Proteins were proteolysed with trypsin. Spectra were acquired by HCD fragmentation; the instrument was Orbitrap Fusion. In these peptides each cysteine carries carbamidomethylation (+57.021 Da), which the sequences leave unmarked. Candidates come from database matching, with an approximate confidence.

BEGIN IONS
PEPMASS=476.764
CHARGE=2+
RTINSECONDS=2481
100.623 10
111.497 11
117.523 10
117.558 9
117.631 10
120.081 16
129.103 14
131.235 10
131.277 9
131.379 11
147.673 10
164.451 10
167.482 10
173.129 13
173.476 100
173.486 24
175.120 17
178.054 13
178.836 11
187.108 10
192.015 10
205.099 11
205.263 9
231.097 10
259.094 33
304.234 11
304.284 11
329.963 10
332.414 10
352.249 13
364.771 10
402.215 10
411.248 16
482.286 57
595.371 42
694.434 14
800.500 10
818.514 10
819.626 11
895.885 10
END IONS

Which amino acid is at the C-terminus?
Arginine, symbol R.

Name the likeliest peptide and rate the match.
EEVLAVHR
Reliability: 99%

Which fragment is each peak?
  175.120 y1
  411.248 y3
  482.286 y4
  595.371 y5
  694.434 y6
  259.094 b2
  231.097 a2